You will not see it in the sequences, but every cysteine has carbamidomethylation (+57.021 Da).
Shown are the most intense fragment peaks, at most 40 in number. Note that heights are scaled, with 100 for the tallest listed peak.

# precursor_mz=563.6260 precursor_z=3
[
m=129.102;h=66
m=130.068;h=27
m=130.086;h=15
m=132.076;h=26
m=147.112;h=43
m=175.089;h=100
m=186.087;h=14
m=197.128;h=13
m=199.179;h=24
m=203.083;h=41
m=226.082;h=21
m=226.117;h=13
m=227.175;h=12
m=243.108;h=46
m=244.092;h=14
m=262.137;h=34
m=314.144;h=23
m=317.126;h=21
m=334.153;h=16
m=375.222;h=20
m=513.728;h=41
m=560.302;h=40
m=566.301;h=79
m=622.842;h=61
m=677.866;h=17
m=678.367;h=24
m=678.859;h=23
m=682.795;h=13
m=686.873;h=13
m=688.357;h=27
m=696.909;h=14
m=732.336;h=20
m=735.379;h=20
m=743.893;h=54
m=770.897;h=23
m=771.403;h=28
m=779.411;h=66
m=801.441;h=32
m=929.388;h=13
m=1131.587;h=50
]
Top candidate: MANQISDKLQGQLDK
Chance of being right: 99%
Also possible: n/a
PTMs: none
Formula: C70H121N21O25S
Intensity explained: 77%
Bond coverage: 11 of 14
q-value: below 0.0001
Organism: Caenorhabditis elegans
Precursor neutral mass: 1687.856 Da
Order not shown by the fragments: S6-K8, G11-Q12
Ion assignments:
[
m=129.102;h=66 y1-H2O
m=130.068;h=27 ?
m=130.086;h=15 y1-NH3
m=132.076;h=26 ?
m=147.112;h=43 y1
m=175.089;h=100 a2
m=186.087;h=14 internal AN
m=197.128;h=13 ?
m=199.179;h=24 ?
m=203.083;h=41 b2
m=226.082;h=21 ?
m=226.117;h=13 ?
m=227.175;h=12 ?
m=243.108;h=46 internal NQ
m=244.092;h=14 ?
m=262.137;h=34 y2
m=314.144;h=23 internal ANQ
m=317.126;h=21 b3
m=334.153;h=16 ?
m=375.222;h=20 y3
m=513.728;h=41 ?
m=560.302;h=40 y5
m=566.301;h=79 y10²⁺
m=622.842;h=61 y11²⁺
m=677.866;h=17 y12-H2O²⁺
m=678.367;h=24 y12-H2O²⁺ 13C
m=678.859;h=23 ?
m=682.795;h=13 ?
m=686.873;h=13 y12²⁺
m=688.357;h=27 y6
m=696.909;h=14 ?
m=732.336;h=20 ?
m=735.379;h=20 y13-NH3²⁺
m=743.893;h=54 y13²⁺
m=770.897;h=23 y14-NH3²⁺
m=771.403;h=28 y14-NH3²⁺ 13C
m=779.411;h=66 y14²⁺
m=801.441;h=32 y7
m=929.388;h=13 ?
m=1131.587;h=50 y10
]

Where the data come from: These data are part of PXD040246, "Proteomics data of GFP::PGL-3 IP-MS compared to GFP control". The sample was obtained from Caenorhabditis elegans. Recorded for this sample: material: embryos; treatment: heat stress (26 °C); extract: GFP-Trap immunoprecipitation. Digested with trypsin. Precursors were fragmented using HCD; instrument: Orbitrap Exploris 480.